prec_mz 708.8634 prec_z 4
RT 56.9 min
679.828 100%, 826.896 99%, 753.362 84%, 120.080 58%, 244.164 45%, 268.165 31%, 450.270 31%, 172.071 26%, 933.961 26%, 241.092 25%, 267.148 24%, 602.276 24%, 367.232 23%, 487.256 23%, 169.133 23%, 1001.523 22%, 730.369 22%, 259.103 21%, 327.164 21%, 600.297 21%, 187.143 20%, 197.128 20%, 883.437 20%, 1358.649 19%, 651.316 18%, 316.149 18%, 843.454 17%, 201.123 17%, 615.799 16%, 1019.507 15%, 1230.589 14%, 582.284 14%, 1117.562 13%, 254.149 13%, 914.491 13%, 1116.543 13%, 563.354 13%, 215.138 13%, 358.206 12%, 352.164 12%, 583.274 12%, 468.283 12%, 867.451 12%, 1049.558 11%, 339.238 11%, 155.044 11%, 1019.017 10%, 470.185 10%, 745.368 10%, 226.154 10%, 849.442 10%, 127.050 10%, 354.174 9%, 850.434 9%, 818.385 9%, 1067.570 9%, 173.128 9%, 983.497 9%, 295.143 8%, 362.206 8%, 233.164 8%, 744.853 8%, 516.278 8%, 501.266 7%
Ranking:
  GNSLDIPVAVTIFFGANDSALKDENPK (0.99)
Elemental formula: C126H198N32O42 | Error: -3.4 ppm | Intensity explained: 86% | Protein match: Isoamyl acetate-hydrolyzing esterase 1 homolog (IAH1, Q2TAA2) | Residues: 73-99 | Organism: Homo sapiens | Observed mass: 2831.424 Da | Residues whose order the peaks leave open: G1-N2, L4-I6, P7-V8, D23-E24, P26-K27
Annotated peaks: 679.828 y13++, 826.896 y15++, 753.362 y14++, 120.080 imm. F, 244.164 y2+, 268.165 internal-PVA, 172.071 b2+, 933.961 y17++, 241.092 b3-H2O+, 267.148 internal-FF-CO, 602.276 y5+, 367.232 internal-PVAV, 169.133 internal-PV-CO, 1001.523 y9+, 730.369 y6+, 259.103 b3+, 600.297 b6+, 187.143 internal-TI-CO, 197.128 internal-PV, 883.437 y16++, 1358.649 y13+, 651.316 y12++, 316.149 internal-SLD, 843.454 y7+, 201.123 internal-SL, 615.799 y11++, 1230.589 y11+, 582.284 b6-H2O+, 914.491 y8+, 1116.543 y10+, 215.138 internal-TI, 358.206 y3+, 352.164 internal-FFG, 583.274 b6-NH3+, 468.283 internal-PVAVT, 867.451 b9+, 1049.558 b11-H2O+, 155.044 b2-NH3+, 1019.017 y19++, 470.185 b5-NH3+, 226.154 y2-H2O+, 849.442 b9-H2O+, 354.174 b4-H2O+, 850.434 b9-NH3+, 818.385 y15-NH3++, 1067.570 b11+, 173.128 internal-SL-CO, 983.497 y18++, 295.143 internal-FF, 362.206 internal-TIF, 744.853 y14-NH3++, 501.266 y9++

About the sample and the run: Sample species: Homo sapiens. Digestion of the proteins employed trypsin. Peptides were fragmented with HCD.